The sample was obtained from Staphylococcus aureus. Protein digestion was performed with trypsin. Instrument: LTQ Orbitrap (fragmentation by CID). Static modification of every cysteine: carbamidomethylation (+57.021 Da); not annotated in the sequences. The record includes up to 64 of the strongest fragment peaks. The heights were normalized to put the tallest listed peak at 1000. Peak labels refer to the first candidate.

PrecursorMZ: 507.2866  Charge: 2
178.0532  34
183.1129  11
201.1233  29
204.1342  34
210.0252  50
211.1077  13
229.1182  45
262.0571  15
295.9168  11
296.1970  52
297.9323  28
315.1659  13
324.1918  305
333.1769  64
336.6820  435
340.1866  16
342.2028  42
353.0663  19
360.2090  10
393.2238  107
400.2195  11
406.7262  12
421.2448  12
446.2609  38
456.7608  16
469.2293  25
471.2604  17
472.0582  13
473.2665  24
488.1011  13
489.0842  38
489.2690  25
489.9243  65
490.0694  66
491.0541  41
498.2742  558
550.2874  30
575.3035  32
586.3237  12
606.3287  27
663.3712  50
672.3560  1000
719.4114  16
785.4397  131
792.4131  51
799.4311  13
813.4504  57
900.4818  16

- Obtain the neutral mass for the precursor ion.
  Evaluating 2 × (m/z − 1.00728) gives 1012.559 Da.

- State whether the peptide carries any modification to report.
  Modifications to report: none.

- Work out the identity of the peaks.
  b(2)-H2O (183.1129), b(2) (201.1233), b(3) (315.1659), y(4) (586.3237), y(6) (813.4504), y(7) (900.4818)

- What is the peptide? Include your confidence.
  LSNLYIYK (98%)

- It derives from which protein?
  phosphomevalonate kinase (D7S40_09670, A0A641A5L5), residues 142 to 149; number of other genes with the same peptide: 4.

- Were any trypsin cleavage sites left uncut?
  Zero missed sites.